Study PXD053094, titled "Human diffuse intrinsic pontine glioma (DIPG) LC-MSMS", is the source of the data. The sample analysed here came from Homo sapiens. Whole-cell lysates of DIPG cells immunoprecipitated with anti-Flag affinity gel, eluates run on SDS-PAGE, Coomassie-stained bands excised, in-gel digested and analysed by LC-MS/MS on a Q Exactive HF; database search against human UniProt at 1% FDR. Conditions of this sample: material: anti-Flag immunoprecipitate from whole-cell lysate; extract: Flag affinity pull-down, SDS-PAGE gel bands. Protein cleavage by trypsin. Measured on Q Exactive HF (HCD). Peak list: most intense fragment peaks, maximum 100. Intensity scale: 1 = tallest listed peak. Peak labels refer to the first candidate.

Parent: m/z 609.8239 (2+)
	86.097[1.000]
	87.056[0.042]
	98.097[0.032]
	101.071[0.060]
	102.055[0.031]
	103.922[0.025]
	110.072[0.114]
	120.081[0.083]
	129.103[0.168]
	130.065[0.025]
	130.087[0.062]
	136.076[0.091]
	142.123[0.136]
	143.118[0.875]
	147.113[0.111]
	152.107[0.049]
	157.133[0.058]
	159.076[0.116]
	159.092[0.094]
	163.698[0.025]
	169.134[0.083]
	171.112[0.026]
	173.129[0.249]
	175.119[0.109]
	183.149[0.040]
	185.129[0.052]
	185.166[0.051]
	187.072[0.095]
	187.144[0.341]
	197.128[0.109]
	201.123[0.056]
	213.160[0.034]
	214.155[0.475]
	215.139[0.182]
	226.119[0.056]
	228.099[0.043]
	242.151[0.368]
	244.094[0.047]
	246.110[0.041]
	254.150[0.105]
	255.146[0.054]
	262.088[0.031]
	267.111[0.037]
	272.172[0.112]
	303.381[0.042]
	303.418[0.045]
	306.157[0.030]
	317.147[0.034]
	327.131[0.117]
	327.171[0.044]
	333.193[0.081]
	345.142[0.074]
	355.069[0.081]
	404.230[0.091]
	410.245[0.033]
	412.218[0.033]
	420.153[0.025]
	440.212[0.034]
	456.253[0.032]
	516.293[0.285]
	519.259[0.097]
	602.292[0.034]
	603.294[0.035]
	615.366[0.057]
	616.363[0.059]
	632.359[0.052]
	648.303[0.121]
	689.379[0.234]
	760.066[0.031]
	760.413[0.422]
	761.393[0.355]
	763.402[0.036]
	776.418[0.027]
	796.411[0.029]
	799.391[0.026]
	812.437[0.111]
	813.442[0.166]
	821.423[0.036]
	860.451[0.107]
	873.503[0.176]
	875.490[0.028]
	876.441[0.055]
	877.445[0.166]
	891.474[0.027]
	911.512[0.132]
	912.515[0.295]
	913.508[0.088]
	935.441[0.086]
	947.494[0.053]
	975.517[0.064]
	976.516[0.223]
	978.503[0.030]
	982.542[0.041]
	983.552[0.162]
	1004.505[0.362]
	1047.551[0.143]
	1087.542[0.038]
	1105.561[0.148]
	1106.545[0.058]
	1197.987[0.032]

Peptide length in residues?
11 amino acid residues.

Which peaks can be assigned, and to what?
y1 +K at 147.113; y2 +W at 333.193; y3 +A at 404.230; y4 +D at 519.259; y5 +E at 648.303; y6 +L at 761.393; y7 +V at 860.451; y8 +S at 947.494; y9 +G at 1004.505; y10 +T at 1105.561; b2 +LT at 215.139; y1-H2O at 129.103; y1-NH3 at 130.087; y10-H2O at 1087.542; b2-H2O at 197.128; b3-H2O at 254.150; a2 at 187.144; internal-TGS-H2O at 228.099; internal-TGS at 246.110; Imm-L/I at 86.097; Imm-E at 102.055; Imm-W at 159.092

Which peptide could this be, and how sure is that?
LTGSVLEDAWK
P(correct): 99%

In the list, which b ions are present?
b2.